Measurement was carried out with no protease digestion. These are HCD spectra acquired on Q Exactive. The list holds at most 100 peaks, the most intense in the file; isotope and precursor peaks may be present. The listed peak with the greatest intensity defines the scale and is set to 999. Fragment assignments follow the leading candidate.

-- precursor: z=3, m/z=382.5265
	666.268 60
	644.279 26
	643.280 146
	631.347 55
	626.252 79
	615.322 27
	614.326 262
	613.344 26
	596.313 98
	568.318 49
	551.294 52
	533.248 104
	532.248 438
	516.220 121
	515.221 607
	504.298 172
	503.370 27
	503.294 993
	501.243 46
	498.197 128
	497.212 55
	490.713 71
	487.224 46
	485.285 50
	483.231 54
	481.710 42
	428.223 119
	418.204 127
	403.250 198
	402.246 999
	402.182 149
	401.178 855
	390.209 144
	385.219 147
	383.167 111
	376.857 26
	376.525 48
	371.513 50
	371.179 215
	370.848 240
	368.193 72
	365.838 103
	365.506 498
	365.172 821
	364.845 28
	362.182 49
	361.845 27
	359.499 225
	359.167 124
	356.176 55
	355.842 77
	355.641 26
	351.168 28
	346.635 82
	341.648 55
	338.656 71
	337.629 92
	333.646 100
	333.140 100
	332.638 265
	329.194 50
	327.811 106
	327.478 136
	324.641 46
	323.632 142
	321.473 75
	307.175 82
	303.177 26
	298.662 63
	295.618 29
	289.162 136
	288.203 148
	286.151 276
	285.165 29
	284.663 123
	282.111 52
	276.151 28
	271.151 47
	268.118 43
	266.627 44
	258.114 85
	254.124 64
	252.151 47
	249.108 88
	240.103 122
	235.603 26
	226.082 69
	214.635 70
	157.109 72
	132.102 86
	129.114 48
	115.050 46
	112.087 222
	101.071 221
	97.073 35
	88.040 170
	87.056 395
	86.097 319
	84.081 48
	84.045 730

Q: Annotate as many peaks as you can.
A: imm(E-H2O) 84.045, imm(L/I) 86.097, imm(N) 87.056, imm(D) 88.040, imm(Q) 101.071, imm(R-NH3) 112.087, a1 129.114, y1 132.102, b4-H2O++ 249.108, y4++ 252.151, b4++ 258.114, internal NR 271.151, b2 286.151, y2 288.203, y5-H2O++ 307.175, precursor-H2O+++ 376.525, precursor-H2O+++ M+1 376.857, y3-NH3 385.219, b3 401.178, b3 M+1 402.182, y3 402.246, y3 M+1 403.250, y4-H2O 485.285, a4 487.224, b4-H2O 497.212, b4-NH3 498.197, y4 503.294, y4 M+1 504.298, b4 515.221, b4 M+1 516.220, y5-H2O 613.344, y5-NH3 614.326, b5-NH3 626.252, y5 631.347, b5 643.280, b5 M+1 644.279

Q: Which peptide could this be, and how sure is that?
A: REDNQTNRL
Confidence in the match: very strong, 99%

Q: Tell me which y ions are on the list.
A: y1, y2, y3, y4 and y5.

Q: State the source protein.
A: Guanine nucleotide-binding protein G(s) subunit alpha isoforms short (GNAS, P63092), residues 258 to 266.

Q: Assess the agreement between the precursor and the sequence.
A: Calc. m/z 382.5268, error -0.7 ppm.